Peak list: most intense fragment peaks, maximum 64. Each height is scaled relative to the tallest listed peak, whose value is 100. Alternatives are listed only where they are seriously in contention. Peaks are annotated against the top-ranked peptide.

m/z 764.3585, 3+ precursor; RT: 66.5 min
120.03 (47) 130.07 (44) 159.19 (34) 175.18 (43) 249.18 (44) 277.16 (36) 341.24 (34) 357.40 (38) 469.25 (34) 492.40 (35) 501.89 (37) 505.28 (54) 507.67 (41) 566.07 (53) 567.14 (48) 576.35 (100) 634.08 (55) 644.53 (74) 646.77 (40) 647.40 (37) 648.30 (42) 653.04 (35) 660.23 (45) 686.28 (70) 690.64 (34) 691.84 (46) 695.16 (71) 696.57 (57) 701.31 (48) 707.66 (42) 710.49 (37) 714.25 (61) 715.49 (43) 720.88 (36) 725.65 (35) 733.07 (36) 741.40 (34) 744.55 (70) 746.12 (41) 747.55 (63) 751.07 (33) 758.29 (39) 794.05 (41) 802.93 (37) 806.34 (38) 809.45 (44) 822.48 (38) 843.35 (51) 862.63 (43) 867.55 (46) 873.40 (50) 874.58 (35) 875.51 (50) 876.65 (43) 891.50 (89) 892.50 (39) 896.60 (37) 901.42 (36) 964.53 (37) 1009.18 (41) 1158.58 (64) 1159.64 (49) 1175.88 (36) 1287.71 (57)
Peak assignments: {"y1": 175.18, "y5": 505.28, "y6": 576.35, "y7": 647.40, "y9": 891.50, "y12 2+": 660.23, "y17 2+": 964.53, "b2": 277.16, "b7": 875.51, "b9": 1158.58, "b10": 1287.71, "b10 2+": 644.53, "a2": 249.18, "imm(W)": 159.19, "y9 M+1": 892.50, "b9 M+1": 1159.64}
Leading candidate: FESPREEPWELEDAASVSGR
Certainty: firm, 99%
Other candidates: none close
Elemental formula: C99H147N27O36
Precursor error: +1.5 ppm
Matched intensity: 29%
Cleavages seen: 11 of 19
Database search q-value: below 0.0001
Species: Toxoplasma gondii
Measured neutral mass: 2290.054 Da
Order not fixed by the main ion series: F1-E2, P4-E7, E12-D13, S16-G19

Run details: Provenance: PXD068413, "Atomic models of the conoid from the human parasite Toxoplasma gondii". The origin of the sample is Toxoplasma gondii. Peptides were generated by digestion with trypsin. Instrument for these spectra: Orbitrap Eclipse. Low-resolution MS/MS; allow 0.5 m/z on fragment masses.